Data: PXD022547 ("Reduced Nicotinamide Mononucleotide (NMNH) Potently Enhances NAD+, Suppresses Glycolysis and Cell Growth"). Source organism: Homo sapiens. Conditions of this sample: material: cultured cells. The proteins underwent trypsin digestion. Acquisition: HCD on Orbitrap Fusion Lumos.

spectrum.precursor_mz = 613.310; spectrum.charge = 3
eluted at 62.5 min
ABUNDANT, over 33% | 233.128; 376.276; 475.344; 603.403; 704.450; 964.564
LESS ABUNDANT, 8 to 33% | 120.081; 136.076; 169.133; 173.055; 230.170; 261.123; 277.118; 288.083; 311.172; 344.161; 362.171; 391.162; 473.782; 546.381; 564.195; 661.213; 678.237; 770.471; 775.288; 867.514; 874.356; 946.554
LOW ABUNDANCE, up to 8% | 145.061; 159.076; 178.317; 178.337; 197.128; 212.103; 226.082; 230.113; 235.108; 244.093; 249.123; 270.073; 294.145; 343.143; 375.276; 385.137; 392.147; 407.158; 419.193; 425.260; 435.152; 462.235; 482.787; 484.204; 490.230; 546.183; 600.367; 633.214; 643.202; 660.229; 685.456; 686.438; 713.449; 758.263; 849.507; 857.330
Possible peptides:
- DGDFENPVPYTGAVK[TMT6plex] | near certain
Modifications: a TMT 6/10/11-plex tag on K15
Theoretical neutral mass: 1836.9097 Da
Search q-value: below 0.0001
Source protein: Endoplasmic reticulum resident protein 29 (ERP29, P30040)
Position in protein: 123-137
Neutral mass: 1836.908 Da
Stretches of unproven order: D1-G2
Matched peaks:
120.08	immonium F
136.08	immonium Y
145.06	a2
159.08	int(TG)
169.13	int(PV-CO)
173.06	b2
197.13	int(PV)
212.10	int(NP)
226.08	int(EN-H2O)
230.11	int(TGA)
230.17	tag ion
233.13	int(PY-CO)
244.09	int(EN)
249.12	int(FE-CO)
261.12	int(PY)
270.07	b3-H2O
277.12	int(FE)
288.08	b3
311.17	int(NPV)
344.16	int(PYT-H2O)
362.17	int(PYT)
376.28	y1
391.16	int(FEN)
392.15	int(DFE)
407.16	a4
419.19	int(PYTG)
425.26	y6-H2O++
435.15	b4
473.78	y7-H2O++
475.34	y2
482.79	y7++
490.23	int(PYTGA)
546.18	b5-H2O
546.38	y3
564.20	b5
603.40	y4
660.23	b6-H2O
661.21	b6-NH3
678.24	b6
686.44	y5-H2O
704.45	y5
758.26	b7-NH3
775.29	b7
849.51	y6-H2O
857.33	b8-NH3
867.51	y6
874.36	b8
946.55	y7-H2O
964.56	y7